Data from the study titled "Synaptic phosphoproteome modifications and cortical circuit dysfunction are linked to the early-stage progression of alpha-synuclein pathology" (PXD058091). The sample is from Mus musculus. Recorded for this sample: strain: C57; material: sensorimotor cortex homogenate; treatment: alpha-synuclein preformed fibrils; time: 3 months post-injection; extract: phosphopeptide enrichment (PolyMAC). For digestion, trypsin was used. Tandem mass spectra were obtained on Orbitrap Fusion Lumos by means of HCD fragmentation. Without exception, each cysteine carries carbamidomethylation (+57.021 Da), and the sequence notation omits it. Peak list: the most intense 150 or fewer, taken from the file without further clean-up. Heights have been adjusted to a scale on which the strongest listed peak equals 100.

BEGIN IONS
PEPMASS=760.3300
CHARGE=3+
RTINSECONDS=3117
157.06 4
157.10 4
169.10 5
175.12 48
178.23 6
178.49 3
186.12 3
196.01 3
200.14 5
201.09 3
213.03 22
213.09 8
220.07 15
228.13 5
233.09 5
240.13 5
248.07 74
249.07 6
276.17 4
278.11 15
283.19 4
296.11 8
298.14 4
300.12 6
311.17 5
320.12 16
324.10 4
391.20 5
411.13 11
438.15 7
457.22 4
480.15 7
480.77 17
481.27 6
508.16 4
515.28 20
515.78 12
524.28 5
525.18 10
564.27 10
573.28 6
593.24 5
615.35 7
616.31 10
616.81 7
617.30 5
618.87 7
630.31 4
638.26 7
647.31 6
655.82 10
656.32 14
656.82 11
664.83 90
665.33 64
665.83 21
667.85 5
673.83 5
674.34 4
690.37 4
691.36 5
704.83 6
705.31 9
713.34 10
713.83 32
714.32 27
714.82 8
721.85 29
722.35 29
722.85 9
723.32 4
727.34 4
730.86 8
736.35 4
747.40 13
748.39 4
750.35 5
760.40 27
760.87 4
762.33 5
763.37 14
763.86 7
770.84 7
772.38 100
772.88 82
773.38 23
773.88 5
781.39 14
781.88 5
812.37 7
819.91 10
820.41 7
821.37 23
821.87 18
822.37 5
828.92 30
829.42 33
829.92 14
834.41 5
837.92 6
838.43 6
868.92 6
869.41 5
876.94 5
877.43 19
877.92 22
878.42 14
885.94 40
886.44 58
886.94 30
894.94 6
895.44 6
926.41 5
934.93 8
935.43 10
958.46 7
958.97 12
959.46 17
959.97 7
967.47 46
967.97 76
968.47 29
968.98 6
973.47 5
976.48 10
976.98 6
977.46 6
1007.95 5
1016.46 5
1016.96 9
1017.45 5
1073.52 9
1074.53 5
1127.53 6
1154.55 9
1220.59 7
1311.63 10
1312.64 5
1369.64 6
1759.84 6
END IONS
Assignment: SCYNLTNPSDS(ph)GRGSSLLDR [probable] or SCYNLTNPS(ph)DSGRGSSLLDR [unlikely]
The peaks do not settle the modification site.
Precursor mass error: -0.2 ppm | Matched intensity: 72% | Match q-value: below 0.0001 | Observed mass: 2277.968 Da
Annotation (best match):
ion	m/z
y1	175.12
int(NL-CO)	200.14
a2	220.07
int(NL)	228.13
b2	248.07
b2 isotope	249.07
int(YN)	278.11
int(CY-CO)	296.11
int(PSD)	300.12
int(CY)	324.10
int(YNL)	391.20
b3	411.13
int(CYN)	438.15
y9++	480.77
y9++ isotope	481.27
b4-NH3	508.16
y10-H3PO4++	515.28
y10-H3PO4++ isotope	515.78
b4	525.18
y10++	564.27
y12-H3PO4++	616.31
y12-H3PO4++ isotope	616.81
y12-H3PO4++ 2nd isotope	617.30
b5	638.26
y13-H3PO4++	664.83
y13-H3PO4++ isotope	665.33
y13-H3PO4++ 2nd isotope	665.83
y6	690.37
y13-H2O++	704.83
y13-NH3++	705.31
y13++	713.83
y13++ isotope	714.32
y14-H3PO4++	721.85
y14-H3PO4++ isotope	722.35
y14-H3PO4++ 2nd isotope	722.85
y7	747.40
y14-NH3++	762.33
y14++	770.84
y15-H3PO4++	772.38
y15-H3PO4++ isotope	772.88
y15-H3PO4++ 2nd isotope	773.38
y15-H3PO4++ 3rd isotope	773.88
y15-H2O++	812.37
y15++	821.37
y15++ isotope	821.87
y15++ 2nd isotope	822.37
y16-H3PO4++	828.92
y16-H3PO4++ isotope	829.42
y16-H3PO4++ 2nd isotope	829.92
y16-H2O++	868.92
y16-NH3++	869.41
y16++	877.92
y16++ isotope	878.42
y17-H3PO4++	885.94
y17-H3PO4++ isotope	886.44
y17-H3PO4++ 2nd isotope	886.94
y17-NH3++	926.41
y17++	934.93
y17++ isotope	935.43
y18-H3PO4++	967.47
y18-H3PO4++ isotope	967.97
y18-H3PO4++ 2nd isotope	968.47
y18-H3PO4++ 3rd isotope	968.98
y18-NH3++	1007.95
y18++	1016.46
y18++ isotope	1016.96
y10	1127.53